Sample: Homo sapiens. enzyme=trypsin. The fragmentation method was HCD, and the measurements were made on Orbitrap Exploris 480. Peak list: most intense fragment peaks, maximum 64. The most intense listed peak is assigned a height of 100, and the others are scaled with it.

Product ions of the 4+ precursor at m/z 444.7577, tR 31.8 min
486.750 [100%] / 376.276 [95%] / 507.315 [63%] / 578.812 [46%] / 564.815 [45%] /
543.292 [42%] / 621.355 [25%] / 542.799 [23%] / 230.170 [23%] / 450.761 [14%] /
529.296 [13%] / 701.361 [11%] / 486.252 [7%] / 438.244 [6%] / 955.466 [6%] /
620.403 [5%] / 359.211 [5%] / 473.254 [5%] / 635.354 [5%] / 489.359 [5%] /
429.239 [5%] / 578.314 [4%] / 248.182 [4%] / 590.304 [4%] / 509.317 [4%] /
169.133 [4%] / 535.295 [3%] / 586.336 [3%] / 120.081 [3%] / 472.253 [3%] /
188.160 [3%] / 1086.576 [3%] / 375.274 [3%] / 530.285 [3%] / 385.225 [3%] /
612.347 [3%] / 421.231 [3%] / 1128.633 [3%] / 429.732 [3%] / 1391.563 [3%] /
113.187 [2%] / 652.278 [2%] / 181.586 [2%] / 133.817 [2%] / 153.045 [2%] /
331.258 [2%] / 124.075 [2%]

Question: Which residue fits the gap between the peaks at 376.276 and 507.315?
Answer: The gap amounts to 131.039; the matching residue is methionine (M) at residue mass 131.040.

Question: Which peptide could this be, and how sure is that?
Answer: [+229.1629]-ENLDRDIALMK[+229.1629] (confident, 99%)

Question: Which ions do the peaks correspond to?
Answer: 230.170 intact tag, 359.211 b1, 376.276 y1, 429.239 b5^2, 473.254 b2, 486.750 b6^2, 507.315 y2, 543.292 b7^2, 578.812 b8^2, 586.336 b3, 620.403 y3, 635.354 b9^2, 701.361 b4, 955.466 b6-NH3

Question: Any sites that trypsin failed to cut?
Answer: 1 left uncut: after R5.

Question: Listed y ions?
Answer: y1, y2 and y3.

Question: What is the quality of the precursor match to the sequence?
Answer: The deviation from the calculated m/z of 444.7577 is 0.0 ppm.